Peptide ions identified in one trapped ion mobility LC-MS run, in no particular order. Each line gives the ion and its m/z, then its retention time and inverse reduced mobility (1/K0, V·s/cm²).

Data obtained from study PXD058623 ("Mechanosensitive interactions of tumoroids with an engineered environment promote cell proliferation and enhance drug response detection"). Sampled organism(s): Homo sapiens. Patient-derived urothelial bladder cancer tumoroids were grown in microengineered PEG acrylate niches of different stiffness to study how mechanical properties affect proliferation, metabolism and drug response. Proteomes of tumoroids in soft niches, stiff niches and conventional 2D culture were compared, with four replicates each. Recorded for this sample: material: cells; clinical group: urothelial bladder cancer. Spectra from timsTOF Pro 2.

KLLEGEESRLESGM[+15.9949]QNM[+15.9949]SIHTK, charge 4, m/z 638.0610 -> 1/K0 0.878, RT 13.9 min
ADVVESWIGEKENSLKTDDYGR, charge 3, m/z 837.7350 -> 1/K0 1.001, RT 30.1 min
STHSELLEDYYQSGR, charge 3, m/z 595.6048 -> 1/K0 0.809, RT 21.7 min
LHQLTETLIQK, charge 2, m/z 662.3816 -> 1/K0 0.939, RT 19.5 min
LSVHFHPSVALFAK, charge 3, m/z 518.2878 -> 1/K0 0.866, RT 30.1 min
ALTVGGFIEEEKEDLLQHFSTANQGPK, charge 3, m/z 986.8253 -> 1/K0 1.115, RT 41.2 min
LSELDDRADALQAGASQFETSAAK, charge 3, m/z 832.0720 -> 1/K0 1.032, RT 28.8 min
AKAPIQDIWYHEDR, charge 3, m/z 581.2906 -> 1/K0 0.816, RT 22.9 min
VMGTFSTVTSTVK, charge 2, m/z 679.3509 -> 1/K0 0.950, RT 24.6 min
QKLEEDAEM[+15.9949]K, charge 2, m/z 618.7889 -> 1/K0 0.884, RT 6.4 min
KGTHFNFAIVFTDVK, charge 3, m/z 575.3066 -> 1/K0 0.777, RT 33.8 min
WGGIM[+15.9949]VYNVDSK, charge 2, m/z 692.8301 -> 1/K0 0.941, RT 28.3 min
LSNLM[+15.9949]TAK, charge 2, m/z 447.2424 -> 1/K0 0.788, RT 8.9 min
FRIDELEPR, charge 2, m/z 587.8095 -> 1/K0 0.905, RT 25.9 min
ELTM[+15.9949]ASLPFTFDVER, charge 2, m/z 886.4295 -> 1/K0 1.068, RT 38.4 min
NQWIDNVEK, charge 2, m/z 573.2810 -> 1/K0 0.858, RT 20.4 min
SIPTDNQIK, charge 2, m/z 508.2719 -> 1/K0 0.819, RT 11.8 min
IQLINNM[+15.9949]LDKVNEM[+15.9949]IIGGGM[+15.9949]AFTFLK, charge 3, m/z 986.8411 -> 1/K0 1.183, RT 40.0 min
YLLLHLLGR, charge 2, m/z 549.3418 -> 1/K0 0.882, RT 35.9 min
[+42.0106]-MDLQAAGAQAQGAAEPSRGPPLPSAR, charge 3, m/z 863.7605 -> 1/K0 1.095, RT 30.0 min
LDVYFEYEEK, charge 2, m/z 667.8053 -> 1/K0 0.953, RT 30.1 min
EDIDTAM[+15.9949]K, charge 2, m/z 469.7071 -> 1/K0 0.765, RT 7.2 min
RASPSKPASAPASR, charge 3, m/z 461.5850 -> 1/K0 0.791, RT 5.1 min
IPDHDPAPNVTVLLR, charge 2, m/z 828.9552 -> 1/K0 1.045, RT 30.4 min
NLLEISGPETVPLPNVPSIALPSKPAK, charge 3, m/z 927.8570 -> 1/K0 1.086, RT 39.2 min
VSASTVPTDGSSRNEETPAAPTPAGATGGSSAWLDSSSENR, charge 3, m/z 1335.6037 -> 1/K0 1.152, RT 24.7 min
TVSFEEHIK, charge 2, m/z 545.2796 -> 1/K0 0.849, RT 14.9 min
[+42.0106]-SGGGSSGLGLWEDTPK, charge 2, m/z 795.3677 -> 1/K0 1.019, RT 30.6 min
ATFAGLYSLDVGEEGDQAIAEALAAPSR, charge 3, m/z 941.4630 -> 1/K0 1.139, RT 42.2 min
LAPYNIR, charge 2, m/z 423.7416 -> 1/K0 0.771, RT 17.3 min
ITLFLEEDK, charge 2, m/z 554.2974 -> 1/K0 0.867, RT 32.2 min
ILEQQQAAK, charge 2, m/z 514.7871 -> 1/K0 0.825, RT 15.8 min
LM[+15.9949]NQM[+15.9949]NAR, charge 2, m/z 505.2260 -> 1/K0 0.793, RT 4.7 min
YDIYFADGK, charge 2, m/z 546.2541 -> 1/K0 0.864, RT 31.3 min
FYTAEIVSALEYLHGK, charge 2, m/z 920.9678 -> 1/K0 1.194, RT 41.3 min
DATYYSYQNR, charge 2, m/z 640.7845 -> 1/K0 0.885, RT 14.3 min
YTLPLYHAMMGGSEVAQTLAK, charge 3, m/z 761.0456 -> 1/K0 0.996, RT 36.7 min
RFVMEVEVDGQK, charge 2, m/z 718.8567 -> 1/K0 0.983, RT 22.1 min
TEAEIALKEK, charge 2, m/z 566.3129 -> 1/K0 0.894, RT 11.4 min
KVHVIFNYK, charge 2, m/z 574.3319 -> 1/K0 0.881, RT 15.8 min
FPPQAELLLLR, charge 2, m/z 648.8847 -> 1/K0 0.915, RT 39.1 min
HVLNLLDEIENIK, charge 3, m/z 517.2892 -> 1/K0 0.808, RT 39.2 min
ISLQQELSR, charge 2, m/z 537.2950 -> 1/K0 0.828, RT 23.3 min
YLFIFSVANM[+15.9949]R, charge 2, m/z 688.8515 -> 1/K0 0.951, RT 39.7 min
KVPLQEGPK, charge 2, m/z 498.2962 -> 1/K0 0.802, RT 8.4 min
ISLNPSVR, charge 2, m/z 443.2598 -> 1/K0 0.770, RT 17.9 min
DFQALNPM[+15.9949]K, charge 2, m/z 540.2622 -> 1/K0 0.838, RT 19.3 min
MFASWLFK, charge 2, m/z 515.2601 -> 1/K0 0.814, RT 39.3 min
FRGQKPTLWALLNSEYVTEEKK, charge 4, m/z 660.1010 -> 1/K0 0.941, RT 34.6 min
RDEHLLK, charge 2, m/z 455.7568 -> 1/K0 0.772, RT 6.7 min
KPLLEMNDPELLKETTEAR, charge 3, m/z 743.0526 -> 1/K0 0.966, RT 29.3 min
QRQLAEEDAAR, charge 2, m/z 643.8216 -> 1/K0 0.897, RT 7.0 min
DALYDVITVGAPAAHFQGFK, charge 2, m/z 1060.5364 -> 1/K0 1.215, RT 38.2 min
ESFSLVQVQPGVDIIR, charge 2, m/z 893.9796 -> 1/K0 1.077, RT 37.0 min
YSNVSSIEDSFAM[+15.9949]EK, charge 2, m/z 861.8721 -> 1/K0 1.062, RT 27.6 min
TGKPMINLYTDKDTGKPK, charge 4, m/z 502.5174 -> 1/K0 0.791, RT 13.7 min
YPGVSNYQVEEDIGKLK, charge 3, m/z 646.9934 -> 1/K0 0.883, RT 29.4 min
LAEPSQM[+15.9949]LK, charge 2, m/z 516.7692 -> 1/K0 0.824, RT 11.9 min
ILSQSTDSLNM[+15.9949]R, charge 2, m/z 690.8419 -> 1/K0 0.925, RT 14.2 min
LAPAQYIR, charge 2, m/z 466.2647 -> 1/K0 0.796, RT 19.3 min
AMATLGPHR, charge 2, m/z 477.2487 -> 1/K0 0.798, RT 9.9 min
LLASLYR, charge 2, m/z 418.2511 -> 1/K0 0.759, RT 23.5 min
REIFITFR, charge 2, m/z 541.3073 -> 1/K0 0.855, RT 27.0 min